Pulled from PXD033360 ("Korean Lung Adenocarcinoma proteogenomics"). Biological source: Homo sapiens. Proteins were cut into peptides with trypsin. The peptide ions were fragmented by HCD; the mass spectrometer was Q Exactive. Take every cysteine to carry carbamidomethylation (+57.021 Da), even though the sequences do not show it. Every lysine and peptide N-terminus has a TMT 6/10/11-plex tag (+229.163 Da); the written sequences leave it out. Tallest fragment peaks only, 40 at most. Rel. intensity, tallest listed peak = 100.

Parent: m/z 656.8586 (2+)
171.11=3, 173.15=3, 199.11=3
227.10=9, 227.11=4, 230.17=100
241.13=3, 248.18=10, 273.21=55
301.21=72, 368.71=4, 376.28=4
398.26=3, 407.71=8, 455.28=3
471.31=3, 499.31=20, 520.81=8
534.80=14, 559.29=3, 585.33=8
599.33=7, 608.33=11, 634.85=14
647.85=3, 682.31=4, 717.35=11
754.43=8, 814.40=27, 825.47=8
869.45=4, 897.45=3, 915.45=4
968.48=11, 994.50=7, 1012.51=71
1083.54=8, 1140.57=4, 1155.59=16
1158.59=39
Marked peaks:
ion	m/z
y5	559.29
y7	717.35
y8	814.40
y8²⁺	407.71
y9	915.45
y10	1012.51
b1	301.21
b2	398.26
b3	499.31
b6	754.43
b7	825.47
b9²⁺	534.80
b10²⁺	599.33
y2-H2O	227.10
y9-H2O	897.45
y10-H2O	994.50
a1	273.21
a3	471.31
precursor-H2O²⁺	647.85
internal-PT-CO	171.11
internal-PT	199.11
cleaved tag	230.17
Candidate peptides:
  APTPGTASREP [almost certain, 99%]
Error: +3.1 ppm | Matched intensity: 74% | Bonds covered: 8 of 10 | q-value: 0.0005 | From protein: von Willebrand factor A domain-containing protein 1 (VWA1, Q6PCB0) | Protein's organism: Homo sapiens